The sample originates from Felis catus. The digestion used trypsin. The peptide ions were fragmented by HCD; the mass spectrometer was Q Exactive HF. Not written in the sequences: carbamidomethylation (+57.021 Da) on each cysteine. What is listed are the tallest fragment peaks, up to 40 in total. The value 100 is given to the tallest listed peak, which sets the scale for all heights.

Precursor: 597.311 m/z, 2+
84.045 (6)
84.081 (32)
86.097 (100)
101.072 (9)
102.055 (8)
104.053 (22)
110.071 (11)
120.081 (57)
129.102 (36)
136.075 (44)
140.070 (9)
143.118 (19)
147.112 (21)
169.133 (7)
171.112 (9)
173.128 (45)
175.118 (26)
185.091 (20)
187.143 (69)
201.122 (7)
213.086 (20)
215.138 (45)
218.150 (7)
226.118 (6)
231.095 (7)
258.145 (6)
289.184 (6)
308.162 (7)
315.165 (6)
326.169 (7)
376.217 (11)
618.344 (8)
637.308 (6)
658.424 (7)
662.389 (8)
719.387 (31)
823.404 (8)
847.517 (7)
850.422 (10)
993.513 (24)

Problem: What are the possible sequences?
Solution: ETLMTELSAAK (confidence 0.99)

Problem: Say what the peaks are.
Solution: immonium L/I (86.097), y1-H2O (129.102), immonium K-NH3 (84.081), y7 (719.387), immonium M (104.053), y1 (147.112), b2-H2O (213.086), y4 (376.217), y8 (850.422), y6 (618.344), a1 (102.055), y2-NH3 (201.122), b3-H2O (326.169), y2 (218.150), b2 (231.095), y3 (289.184), immonium E-H2O (84.045)

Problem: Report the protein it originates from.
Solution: Early endosome antigen 1 (EEA1, A0ABI7XHW7), residues 856 to 866.

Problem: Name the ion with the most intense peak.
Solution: m/z 86.097, ion immonium L/I, the immonium ion of leucine or isoleucine.

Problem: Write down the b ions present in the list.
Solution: b2.